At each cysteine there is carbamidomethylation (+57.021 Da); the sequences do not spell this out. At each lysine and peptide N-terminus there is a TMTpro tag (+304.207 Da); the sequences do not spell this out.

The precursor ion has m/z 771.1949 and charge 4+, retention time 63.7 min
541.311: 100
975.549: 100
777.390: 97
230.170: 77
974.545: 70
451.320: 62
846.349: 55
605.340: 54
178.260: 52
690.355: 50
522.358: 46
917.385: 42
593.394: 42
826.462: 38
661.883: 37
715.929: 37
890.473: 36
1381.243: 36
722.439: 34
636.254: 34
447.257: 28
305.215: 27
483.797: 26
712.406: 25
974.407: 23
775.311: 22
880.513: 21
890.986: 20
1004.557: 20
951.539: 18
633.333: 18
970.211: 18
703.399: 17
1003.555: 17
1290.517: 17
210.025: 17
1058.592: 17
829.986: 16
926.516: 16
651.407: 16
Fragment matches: y1 +K (451.320); y2 +A (522.358); y3 +A (593.394); y4 +E (722.439); y6 2+ +FK (651.407); y7 2+ +E (715.929); y9 2+ +LD (829.986); y10 2+ +T (880.513); y13 2+ +DQI (1058.592); b3 2+ +NKD (483.797); b4 2+ +D (541.311); b5 2+ +Q (605.340); b6 2+ +I (661.883); b7 2+ +T (712.406); b9 2+ +LD (826.462); b10 2+ +E (890.986); b7-H2O 2+ (703.399); cleaved tag (305.215)
Candidates, best first:
1) NKDDQITLDEFKEAAK 99%
Mods: only the fixed ones
Calculated mass: 3080.7500 Da
Cleavages seen: 11 of 15
Protein: Visinin-like protein 1 (Vsnl1, P62761)
Protein positions: 161-176
Precursor neutral mass: 3080.750 Da
Residues the ladder does not order: N1-D3, L8-D9, F11-K12

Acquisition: Organism: Mus musculus. Sample conditions: material: heart. Protein cleavage by trypsin. Fragmentation by HCD; spectra measured on Orbitrap Fusion Lumos.